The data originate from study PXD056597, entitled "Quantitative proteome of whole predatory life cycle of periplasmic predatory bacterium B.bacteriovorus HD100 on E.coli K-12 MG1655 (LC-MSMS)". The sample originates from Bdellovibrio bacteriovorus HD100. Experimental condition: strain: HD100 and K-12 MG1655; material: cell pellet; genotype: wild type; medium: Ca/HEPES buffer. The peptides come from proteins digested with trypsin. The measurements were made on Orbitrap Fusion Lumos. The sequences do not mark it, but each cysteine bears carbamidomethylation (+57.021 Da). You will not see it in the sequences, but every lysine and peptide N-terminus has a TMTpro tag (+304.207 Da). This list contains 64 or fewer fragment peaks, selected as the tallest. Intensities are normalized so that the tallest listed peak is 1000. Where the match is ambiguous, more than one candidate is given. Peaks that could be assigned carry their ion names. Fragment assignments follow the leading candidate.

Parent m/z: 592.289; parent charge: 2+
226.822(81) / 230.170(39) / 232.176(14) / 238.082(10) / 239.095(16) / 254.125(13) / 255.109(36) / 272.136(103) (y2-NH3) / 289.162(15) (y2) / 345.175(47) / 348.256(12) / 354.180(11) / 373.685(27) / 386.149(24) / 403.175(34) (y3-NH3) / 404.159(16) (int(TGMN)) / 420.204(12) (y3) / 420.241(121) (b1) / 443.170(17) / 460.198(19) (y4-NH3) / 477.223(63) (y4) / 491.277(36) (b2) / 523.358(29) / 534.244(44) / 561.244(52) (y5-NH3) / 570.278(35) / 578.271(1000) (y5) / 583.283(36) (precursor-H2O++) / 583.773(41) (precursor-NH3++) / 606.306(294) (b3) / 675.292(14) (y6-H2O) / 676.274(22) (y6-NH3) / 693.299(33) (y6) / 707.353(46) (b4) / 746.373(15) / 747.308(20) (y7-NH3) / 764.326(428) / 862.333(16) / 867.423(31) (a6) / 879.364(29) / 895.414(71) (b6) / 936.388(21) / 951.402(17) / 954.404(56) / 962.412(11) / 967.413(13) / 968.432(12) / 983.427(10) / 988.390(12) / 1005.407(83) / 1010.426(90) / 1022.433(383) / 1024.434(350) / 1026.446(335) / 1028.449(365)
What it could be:
- DADTGMNR	99%
PTMs: only the fixed ones
Share of listed intensity explained: 43%
Backbone bonds with an ion: 6 of 7
Protein: Cell shape-determining protein MreB (mreB, Q6MMA0)
Protein's organism: Bdellovibrio bacteriovorus
Order taken from the database: N7-R8